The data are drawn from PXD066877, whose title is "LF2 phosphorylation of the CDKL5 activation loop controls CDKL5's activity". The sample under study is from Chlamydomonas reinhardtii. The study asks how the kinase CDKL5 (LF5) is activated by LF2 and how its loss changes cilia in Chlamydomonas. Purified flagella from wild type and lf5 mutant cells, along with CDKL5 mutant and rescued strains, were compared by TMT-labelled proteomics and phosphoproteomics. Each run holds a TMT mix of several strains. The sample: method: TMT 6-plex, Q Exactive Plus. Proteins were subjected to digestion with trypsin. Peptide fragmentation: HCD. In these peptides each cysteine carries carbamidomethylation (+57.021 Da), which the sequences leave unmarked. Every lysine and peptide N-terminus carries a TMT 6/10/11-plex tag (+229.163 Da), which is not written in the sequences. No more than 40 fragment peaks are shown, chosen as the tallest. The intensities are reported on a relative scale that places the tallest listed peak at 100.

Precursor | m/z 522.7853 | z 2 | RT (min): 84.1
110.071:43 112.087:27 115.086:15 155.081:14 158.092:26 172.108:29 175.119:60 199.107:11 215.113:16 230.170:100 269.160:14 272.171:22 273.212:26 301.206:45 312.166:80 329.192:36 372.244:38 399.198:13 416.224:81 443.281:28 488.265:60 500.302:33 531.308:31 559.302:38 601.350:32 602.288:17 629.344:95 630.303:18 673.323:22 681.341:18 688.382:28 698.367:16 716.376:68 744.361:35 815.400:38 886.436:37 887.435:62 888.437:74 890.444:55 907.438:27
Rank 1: AAAGESPGR (almost certain)
Modifications: only the fixed ones; Theoretical neutral mass: 1043.5563 Da; Mass error: -0.2 ppm; Matched intensity: 61%; Cleavages seen: 7 of 8; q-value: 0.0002; Taxon: Chlamydomonas reinhardtii; Measured neutral mass: 1043.556 Da; Order not fixed by the main ion series: P7-G8
Labelled peaks: cleaved tag (230.17) | b5 (629.34) | y4 (416.22) | y3-NH3 (312.17) | b6 (716.38) | y1 (175.12) | b1 (301.21) | b2 (372.24) | y3 (329.19) | y8 (744.36) | b4 (500.30) | a5 (601.35) | a6 (688.38) | b3 (443.28) | imm R-NH3 (112.09) | a1 (273.21) | y1-NH3 (158.09) | y7 (673.32) | y6 (602.29) | y2-NH3 (215.11) | b6-H2O (698.37) | int PG (155.08) | y4-NH3 (399.20)